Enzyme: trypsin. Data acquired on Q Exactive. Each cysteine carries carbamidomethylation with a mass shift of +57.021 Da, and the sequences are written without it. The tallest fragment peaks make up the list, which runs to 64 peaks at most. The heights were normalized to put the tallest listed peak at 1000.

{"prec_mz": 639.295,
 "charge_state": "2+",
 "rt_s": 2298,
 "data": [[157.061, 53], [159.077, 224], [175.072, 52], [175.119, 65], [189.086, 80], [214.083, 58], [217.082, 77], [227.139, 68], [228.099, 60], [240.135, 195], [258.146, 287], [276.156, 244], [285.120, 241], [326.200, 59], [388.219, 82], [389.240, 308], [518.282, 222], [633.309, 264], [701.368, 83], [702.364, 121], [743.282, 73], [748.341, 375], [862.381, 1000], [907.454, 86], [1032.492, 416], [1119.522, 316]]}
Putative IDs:
- ASSGLNDDEIEK (confidence 0.99)
Mods: none
Molecular formula: C51H84N14O24
Theoretical neutral mass: 1276.5783 Da
Matched intensity: 81%
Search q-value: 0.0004
Neutral mass: 1276.575 Da
Residues whose order the peaks leave open: A1-S2, G4-L5, E11-K12
Peak annotations:
  276.156 y2
  389.240 y3
  518.282 y4
  633.309 y5
  748.341 y6
  862.381 y7
  1032.492 y9
  1119.522 y10
  159.077 b2
  258.146 y2-H2O
  228.099 b3-H2O
  285.120 b4-H2O
  743.282 b8-NH3
  157.061 internal-SS-H2O
  175.072 internal-SS